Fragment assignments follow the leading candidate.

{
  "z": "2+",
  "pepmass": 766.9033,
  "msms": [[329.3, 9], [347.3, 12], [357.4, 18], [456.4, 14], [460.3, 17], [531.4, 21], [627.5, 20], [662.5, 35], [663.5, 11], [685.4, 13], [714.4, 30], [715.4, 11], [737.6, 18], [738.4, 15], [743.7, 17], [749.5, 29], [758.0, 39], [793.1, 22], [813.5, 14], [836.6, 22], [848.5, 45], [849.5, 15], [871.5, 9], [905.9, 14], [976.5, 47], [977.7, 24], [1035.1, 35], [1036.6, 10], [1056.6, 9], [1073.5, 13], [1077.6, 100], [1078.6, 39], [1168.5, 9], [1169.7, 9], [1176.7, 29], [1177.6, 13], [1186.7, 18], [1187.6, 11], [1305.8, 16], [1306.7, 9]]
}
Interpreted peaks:
- 347.3: y3
- 460.3: y4
- 531.4: y5
- 662.5: y6
- 848.5: y8
- 976.5: y9
- 1077.6: y10
- 1176.7: y11
- 1305.8: y12
- 357.4: b3
- 456.4: b4
- 685.4: b6
- 871.5: b8
- 1073.5: b10
- 1186.7: b11
- 1056.6: b10-NH3
- 1169.7: b11-NH3
- 329.3: a3 or y3-H2O
- 758.0: prec-H2O 2+
- 663.5: y6 isotope
- 849.5: y8 isotope
- 977.7: y9 isotope
- 1078.6: y10 isotope
- 1177.6: y11 isotope
- 1187.6: b11 isotope
- 1306.7: y12 isotope
First choice: LNEVTQSVMALEAK [confident, 99%]
Mods: none
Formula: C65H113N17O23S
Calculated mass: 1531.7916 Da
Matched intensity: 69%
Backbone bonds with an ion: 9 of 13
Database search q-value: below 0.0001

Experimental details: Organisms in this study: Bathymodiolus thermophilus and Bathymodiolus azoricus. Experimental condition: material: gill tissue. Enzyme used for proteolysis: trypsin. Fragment masses are of low resolution, good to about 0.5 m/z.